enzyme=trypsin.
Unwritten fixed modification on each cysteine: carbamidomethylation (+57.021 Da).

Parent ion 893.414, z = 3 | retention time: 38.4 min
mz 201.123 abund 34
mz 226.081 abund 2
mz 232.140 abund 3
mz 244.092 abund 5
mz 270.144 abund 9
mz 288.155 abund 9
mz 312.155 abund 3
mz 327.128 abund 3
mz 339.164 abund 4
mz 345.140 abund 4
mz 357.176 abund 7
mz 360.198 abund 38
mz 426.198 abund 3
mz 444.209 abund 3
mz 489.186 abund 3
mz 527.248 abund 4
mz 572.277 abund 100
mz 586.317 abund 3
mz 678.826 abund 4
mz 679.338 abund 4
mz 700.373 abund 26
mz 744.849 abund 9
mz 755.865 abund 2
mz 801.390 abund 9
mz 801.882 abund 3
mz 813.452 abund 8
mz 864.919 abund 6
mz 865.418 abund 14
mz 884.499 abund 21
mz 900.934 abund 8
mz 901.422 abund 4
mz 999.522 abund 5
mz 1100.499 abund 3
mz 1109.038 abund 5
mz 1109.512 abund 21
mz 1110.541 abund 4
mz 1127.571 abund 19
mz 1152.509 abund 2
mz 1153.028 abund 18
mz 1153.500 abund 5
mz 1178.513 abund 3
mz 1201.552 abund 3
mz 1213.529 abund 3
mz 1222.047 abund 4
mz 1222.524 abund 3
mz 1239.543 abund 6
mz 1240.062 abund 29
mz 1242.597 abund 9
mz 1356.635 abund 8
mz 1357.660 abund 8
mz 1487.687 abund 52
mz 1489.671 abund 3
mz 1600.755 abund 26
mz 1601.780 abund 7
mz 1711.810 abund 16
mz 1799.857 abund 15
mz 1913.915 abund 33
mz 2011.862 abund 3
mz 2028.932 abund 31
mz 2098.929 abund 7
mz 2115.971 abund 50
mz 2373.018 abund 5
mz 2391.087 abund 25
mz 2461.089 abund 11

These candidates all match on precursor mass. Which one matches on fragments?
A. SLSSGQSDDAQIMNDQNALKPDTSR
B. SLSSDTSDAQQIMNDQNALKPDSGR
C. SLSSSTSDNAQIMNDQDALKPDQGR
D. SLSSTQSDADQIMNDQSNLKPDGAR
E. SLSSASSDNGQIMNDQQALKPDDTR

Answer C: SLSSSTSDNAQIMNDQDALKPDQGR. Ion types: b and y; matched: 5 for A, 6 for B, 23 for C, 6 for D and 6 for E.

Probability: 99%
Interpreted peaks: {"y2": 232.140, "y3": 360.198, "y5": 572.277, "y6": 700.373, "y7": 813.452, "y8": 884.499, "y9": 999.522, "y10": 1127.571, "y11": 1242.597, "y12": 1356.635, "y12++": 678.826, "y13": 1487.687, "y14": 1600.755, "y15++": 864.919, "y16": 1799.857, "y17": 1913.915, "y18": 2028.932, "y19": 2115.971, "y21++": 1152.509, "y22": 2391.087, "y23++": 1239.543, "b2": 201.123, "b3": 288.155, "y10-NH3": 1110.541, "y15-NH3": 1711.810, "y19-NH3": 2098.929, "y20-NH3++": 1100.499, "y23-NH3": 2461.089, "b3-H2O": 270.144, "b4-H2O": 357.176, "b5-H2O": 444.209, "DQ internal": 244.092}